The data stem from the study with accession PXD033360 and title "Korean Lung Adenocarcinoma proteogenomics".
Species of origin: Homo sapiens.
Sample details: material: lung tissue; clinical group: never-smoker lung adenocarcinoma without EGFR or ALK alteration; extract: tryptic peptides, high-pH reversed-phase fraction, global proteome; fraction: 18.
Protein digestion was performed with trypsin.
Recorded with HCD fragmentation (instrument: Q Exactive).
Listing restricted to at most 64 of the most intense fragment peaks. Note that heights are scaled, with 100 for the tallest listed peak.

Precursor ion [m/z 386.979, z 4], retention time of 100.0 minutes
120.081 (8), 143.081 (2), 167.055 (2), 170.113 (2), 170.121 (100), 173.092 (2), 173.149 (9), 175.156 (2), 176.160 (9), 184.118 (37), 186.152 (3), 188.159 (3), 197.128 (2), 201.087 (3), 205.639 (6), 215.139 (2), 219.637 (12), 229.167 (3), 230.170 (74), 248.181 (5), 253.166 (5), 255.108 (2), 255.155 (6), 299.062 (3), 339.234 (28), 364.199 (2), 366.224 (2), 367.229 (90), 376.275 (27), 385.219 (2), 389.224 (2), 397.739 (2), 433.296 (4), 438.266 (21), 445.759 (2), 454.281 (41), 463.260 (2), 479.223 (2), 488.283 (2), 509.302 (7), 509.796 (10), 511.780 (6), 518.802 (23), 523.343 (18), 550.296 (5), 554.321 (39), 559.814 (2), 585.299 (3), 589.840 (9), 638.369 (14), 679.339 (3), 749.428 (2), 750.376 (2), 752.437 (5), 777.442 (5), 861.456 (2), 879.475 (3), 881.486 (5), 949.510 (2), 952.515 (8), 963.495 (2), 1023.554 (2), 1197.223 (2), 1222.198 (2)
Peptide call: (tmt)-HAAELRDFK(tmt) (secure, 99%)
Modifications: a TMT 6/10/11-plex tag on the N-terminus and a TMT 6/10/11-plex tag on K9; Elemental formula: C64[13C]8H115N17[15N]2O18; Monoisotopic mass: 1543.8877 Da; Bond coverage: 8 of 8; Protein match: Olfactomedin-like protein 3 (OLFML3, Q9NRN5); Precursor neutral mass: 1543.887 Da
Peak identities: 376.28 = y1 +K(tmt), 523.34 = y2 +F, 638.37 = y3 +D, 397.74 = y4^2 +R, 454.28 = y5^2 +L, 518.80 = y6^2 +E, 554.32 = y7^2 +A, 589.84 = y8^2 +A, 367.23 = b1 +(tmt)-H, 184.12 = b1^2, 438.27 = b2 +A, 219.64 = b2^2, 509.30 = b3 +A, 255.16 = b3^2, 511.78 = b7^2, 777.44 = y4-NH3, 389.22 = y4-NH3^2, 509.80 = y6-H2O^2, 445.76 = b6-NH3^2, 339.23 = a1, 143.08 = AA internal, 173.09 = AE-CO internal, 201.09 = AE internal, 385.22 = LRD internal, 120.08 = F immonium, 230.17 = intact tag